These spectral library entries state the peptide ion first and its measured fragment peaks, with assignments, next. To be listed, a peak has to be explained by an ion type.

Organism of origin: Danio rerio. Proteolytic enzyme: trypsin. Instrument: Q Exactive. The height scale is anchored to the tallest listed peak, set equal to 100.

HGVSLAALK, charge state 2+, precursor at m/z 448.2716
72.081, int 27 <imm V>
84.081, int 20 <imm K-NH3>
86.097, int 100 <imm L/I>
110.071, int 39 <imm H>
129.102, int 28 <y(1)-H2O>
130.086, int 17 <y(1)-NH3>
147.112, int 27 <y(1)>
157.097, int 2 <int(GV)>
157.133, int 11 <int(LA-CO)>
173.128, int 4 <int(SL-CO)>
183.113, int 2 <int(SL-H2O)>
185.128, int 3 <int(LA)>
195.089, int 6 <b(2)>
201.123, int 4 <int(SL)>
260.196, int 5 <y(2)>
494.277, int 2 <b(5)>
565.309, int 6 <b(6)>
618.333, int 4 <b(7)-H2O>
636.346, int 6 <b(7)>
758.478, int 3 <y(8)>
Confidence in the match: 99%